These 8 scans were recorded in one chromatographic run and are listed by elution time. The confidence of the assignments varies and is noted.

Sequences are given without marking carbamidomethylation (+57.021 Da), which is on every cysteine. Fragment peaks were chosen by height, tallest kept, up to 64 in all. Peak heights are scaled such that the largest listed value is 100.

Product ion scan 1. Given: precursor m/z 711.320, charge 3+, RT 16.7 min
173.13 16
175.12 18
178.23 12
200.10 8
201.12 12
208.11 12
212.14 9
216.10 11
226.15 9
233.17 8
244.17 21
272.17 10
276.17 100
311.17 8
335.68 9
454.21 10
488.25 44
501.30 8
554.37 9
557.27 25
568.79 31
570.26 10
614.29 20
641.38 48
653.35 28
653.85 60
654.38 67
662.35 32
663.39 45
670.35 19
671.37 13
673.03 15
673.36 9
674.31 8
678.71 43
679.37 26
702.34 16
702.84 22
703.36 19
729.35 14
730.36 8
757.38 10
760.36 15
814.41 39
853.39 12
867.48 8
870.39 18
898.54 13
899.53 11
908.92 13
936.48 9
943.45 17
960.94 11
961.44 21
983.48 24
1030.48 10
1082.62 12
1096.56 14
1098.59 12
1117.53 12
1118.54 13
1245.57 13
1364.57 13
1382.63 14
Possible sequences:
* LSQSVHHGASSEGSLS[Phospho]PDTR - secure, 99%
Protein: Actin-binding protein WASF3 (Wasf3, Q8VHI6)
Identified fragments:
  276.17 y2
  488.25 y4
  814.41 y8-H3PO4
  557.27 y5-H3PO4
  961.44 y19-H3PO4++ M+1
  670.35 y6-H3PO4
  175.12 y1
  943.45 y9-H3PO4
  173.13 a2
  760.36 y15-H3PO4++
  1382.63 y14-H3PO4
  1245.57 y13-H3PO4
  1118.54 y11-H3PO4 M+1
  201.12 b2
  853.39 y17-H3PO4++
  1117.53 y11-H3PO4
  960.94 y19-H3PO4++
  216.10 internal GAS
  757.38 y7-H3PO4
  1030.48 y10-H3PO4
  335.68 y6-H3PO4++
  311.17 b3-H2O
  674.31 b14-NH3++
  730.36 b15-H2O++

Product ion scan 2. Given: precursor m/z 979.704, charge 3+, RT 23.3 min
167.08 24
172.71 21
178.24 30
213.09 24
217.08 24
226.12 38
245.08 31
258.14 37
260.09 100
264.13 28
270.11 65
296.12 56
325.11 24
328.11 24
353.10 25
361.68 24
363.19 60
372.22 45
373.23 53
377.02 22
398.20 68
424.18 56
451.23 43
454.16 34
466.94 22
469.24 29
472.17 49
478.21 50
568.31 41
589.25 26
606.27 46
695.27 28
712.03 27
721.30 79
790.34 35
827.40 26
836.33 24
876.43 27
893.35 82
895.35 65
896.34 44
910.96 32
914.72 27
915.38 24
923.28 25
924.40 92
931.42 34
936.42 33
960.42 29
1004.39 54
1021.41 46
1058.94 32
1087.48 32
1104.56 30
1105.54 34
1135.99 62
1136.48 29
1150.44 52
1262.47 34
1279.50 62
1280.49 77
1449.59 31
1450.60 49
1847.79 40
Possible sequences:
* SGDET[Phospho]PGS[Phospho]EAPGDKAVEEQGDDQDSEK - probable, 90%
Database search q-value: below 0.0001 | Protein: Heterogeneous nuclear ribonucleoprotein U-like protein 2 (Hnrnpul2, Q00PI9)
Identified fragments:
  260.09 b3
  893.35 y8
  721.30 y6
  398.20 internal PGDK
  270.11 internal PGD
  363.19 y3
  1150.44 y10
  478.21 y4
  1450.60 y13 M+1
  472.17 b5-H3PO4
  606.27 y5
  1021.41 y9
  568.31 internal PGDKAV
  226.12 internal APG
  258.14 y2-H2O
  1262.47 y11-NH3
  1449.59 y13
  469.24 internal PGDKA
  589.25 y5-NH3
  915.38 y17-NH3++
  836.33 y7

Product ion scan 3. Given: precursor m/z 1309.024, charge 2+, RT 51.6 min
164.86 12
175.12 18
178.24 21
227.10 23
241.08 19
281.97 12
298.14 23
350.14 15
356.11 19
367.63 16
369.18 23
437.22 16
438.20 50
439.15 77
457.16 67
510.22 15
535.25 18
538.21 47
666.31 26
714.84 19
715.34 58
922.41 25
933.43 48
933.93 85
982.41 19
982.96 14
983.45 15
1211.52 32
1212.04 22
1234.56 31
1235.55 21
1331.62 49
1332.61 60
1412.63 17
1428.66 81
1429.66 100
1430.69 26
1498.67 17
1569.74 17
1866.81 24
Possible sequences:
* [Acetyl]-S[Phospho]EDTVPEAAS[Phospho]PPPSQGQHYFDR - secure, 98%
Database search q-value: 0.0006 | Protein: Beta-adducin (Add2, Q9QYB8)
Identified fragments:
  1429.66 y12 M+1
  933.93 y17-H3PO4++ M+1
  1428.66 y12
  457.16 b4-H3PO4
  1332.61 y11 M+1
  1331.62 y11
  933.43 y17-H3PO4++
  1234.56 y10
  666.31 y11++
  922.41 y7
  1866.81 y16
  369.18 internal PEAA
  298.14 internal PEA
  714.84 y12++
  356.11 b3-H3PO4
  982.41 y17++
  241.08 b2-H3PO4
  175.12 y1
  437.22 y3
  982.96 y18-H3PO4++

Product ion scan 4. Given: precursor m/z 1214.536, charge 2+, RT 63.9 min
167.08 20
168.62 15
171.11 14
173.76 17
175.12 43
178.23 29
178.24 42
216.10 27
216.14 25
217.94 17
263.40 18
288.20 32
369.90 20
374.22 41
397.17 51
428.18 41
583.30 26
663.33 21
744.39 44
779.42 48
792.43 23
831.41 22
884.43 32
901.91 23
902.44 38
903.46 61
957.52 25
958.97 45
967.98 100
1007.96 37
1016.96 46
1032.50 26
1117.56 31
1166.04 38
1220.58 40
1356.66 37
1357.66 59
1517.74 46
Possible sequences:
* SKT[Phospho]PPSNLS[Phospho]PIEDASPTEELR - uncertain, 55%
* SKTPPS[Phospho]NLS[Phospho]PIEDASPTEELR - outside chance, 10%
* SKT[Phospho]PPS[Phospho]NLSPIEDASPTEELR - outside chance, 10%
* S[Phospho]KTPPSNLS[Phospho]PIEDASPTEELR - outside chance, 5%
The doubt is over which residue is modified.
Identified fragments, assuming the first:
  1357.66 y12 M+1
  744.39 y6
  175.12 y1
  902.44 y8
  1007.96 y18-NH3++
  1356.66 y12
  288.20 y2
  884.43 y8-H2O
  216.14 b2
  831.41 y7

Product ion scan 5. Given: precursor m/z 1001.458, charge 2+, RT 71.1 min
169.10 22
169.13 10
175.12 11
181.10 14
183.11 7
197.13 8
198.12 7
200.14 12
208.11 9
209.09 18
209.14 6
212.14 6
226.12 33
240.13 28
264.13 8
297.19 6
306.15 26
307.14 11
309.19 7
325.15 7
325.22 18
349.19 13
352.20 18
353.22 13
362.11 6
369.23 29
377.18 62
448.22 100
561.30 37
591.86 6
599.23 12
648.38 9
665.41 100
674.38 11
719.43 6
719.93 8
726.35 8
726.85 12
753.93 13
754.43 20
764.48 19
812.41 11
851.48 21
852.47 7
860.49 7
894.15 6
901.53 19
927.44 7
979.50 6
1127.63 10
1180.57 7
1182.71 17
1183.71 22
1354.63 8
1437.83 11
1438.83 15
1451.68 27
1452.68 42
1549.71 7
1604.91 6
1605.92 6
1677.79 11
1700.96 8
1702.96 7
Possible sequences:
* QVPQPSSAS[Phospho]LDEYTLMR - favoured, 70%
* QVPQPSS[Phospho]ASLDEYTLMR - outside chance, 10%
* QVPQPS[Phospho]SASLDEYTLMR - outside chance, 10%
The doubt is over which residue is modified.
Protein: Insulin receptor substrate 2 (Irs2, P81122)
Identified fragments, assuming the first:
  1452.68 y13-H3PO4 M+1
  1451.68 y13-H3PO4
  726.85 y13-H3PO4++ M+1
  200.14 a2
  175.12 y1
  812.41 y6
  726.35 y13-H3PO4++
  1354.63 y12-H3PO4
  927.44 y7
  1180.57 y10-H3PO4
  297.19 a3

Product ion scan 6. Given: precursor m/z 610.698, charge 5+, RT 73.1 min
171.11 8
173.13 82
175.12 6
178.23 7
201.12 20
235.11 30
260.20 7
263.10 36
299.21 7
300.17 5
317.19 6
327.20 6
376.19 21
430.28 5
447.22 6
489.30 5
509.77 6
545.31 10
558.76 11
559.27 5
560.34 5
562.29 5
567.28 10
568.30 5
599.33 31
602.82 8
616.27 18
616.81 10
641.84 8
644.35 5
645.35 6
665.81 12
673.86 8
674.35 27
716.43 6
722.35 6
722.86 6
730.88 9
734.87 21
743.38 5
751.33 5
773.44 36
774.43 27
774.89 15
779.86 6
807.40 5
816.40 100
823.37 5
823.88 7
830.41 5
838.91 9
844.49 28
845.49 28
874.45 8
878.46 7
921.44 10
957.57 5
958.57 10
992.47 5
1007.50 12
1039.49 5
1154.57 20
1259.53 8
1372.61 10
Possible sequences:
* LGIAVIHGEAQDAESDLVDGRHS[Phospho]PPMVR - probable, 90%
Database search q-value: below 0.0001 | Protein: Phosphoribosyl pyrophosphate synthase-associated protein 2 (Prpsap2, Q8R574)
Identified fragments:
  599.33 y5
  616.27 y10++
  665.81 y11++
  558.76 y9++
  545.31 b11++
  616.81 y11-H3PO4++
  567.28 y10-H3PO4++
  730.88 y13-H3PO4++
  838.91 y15-H3PO4++
  171.11 b2
  602.82 b12++
  823.88 y14++ M+1
  509.77 y9-H3PO4++
  722.86 y12++ M+1
  175.12 y1
  779.86 y13++
  722.35 y12++
  823.37 y14++
  300.17 y5++

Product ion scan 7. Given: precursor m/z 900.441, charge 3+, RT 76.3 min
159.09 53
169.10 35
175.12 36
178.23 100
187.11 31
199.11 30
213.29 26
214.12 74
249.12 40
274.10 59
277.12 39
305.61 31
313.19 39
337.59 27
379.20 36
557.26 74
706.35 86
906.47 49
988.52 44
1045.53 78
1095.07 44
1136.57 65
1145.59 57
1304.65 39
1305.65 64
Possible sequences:
* VNVTVDYIRPAS[Phospho]PATETVPAFSER - favoured, 75%
* VNVT[Phospho]VDYIRPASPATETVPAFSER - outside chance, 10%
* VNVTVDY[Phospho]IRPASPATETVPAFSER - outside chance, 5%
The doubt is over which residue is modified.
Protein: Staphylococcal nuclease domain-containing protein 1 (Snd1, Q78PY7)
Identified fragments, assuming the first:
  706.35 y6
  214.12 b2
  1136.57 y10
  906.47 y8
  1304.65 y12
  313.19 b3
  175.12 y1

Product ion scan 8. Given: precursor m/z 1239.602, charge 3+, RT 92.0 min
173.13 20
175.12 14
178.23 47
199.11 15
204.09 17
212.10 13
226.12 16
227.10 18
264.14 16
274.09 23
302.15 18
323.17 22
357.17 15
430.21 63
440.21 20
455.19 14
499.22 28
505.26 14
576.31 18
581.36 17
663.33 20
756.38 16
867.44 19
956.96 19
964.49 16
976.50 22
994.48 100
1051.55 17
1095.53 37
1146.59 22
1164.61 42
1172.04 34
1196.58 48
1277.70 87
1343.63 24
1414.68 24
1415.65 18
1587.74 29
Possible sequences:
* LPEKLGGSAES[Phospho]LIPGFQPTQGDAFTTPSFSAGTAEK - uncertain, 50%
* LPEKLGGS[Phospho]AESLIPGFQPTQGDAFTTPSFSAGTAEK - uncertain, 40%
The doubt is over which residue is modified.
Protein: AP2-associated protein kinase 1 (Aak1, Q3UHJ0)
Identified fragments, assuming the first:
  994.48 y10
  1277.70 b13-H3PO4
  430.21 internal PGFQ
  1196.58 y12
  1164.61 b12-H3PO4
  1095.53 y11
  1343.63 y13
  1414.68 y14
  663.33 y7
  440.21 y9-H2O++
  956.96 y19++
  302.15 internal PGF
  227.10 internal PE
  576.31 y6
  1051.55 b11-H3PO4
  581.36 b5
  756.38 b15-H2O++
  226.12 internal QP
  964.49 b10-H2O
  199.11 internal PT
  505.26 y5

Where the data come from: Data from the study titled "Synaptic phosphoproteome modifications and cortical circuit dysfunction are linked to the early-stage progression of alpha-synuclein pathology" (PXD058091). Source organism: Mus musculus. Mice were injected in the cortex or striatum with mouse alpha-synuclein preformed fibrils (PFFs) or monomeric alpha-synuclein as control to model early synucleinopathy. Phosphoproteomics of sensorimotor cortex homogenates 3 months post-injection compares PFF- versus monomer-injected animals for each injection site. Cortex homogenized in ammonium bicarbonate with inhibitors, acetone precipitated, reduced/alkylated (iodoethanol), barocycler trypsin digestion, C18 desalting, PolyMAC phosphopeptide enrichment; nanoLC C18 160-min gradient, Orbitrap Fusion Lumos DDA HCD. Experimental condition: strain: C57; material: sensorimotor cortex homogenate; treatment: monomeric alpha-synuclein (control); time: 3 months post-injection; extract: phosphopeptide enrichment (PolyMAC). The peptides come from proteins digested with trypsin. Acquired on Orbitrap Fusion Lumos with HCD.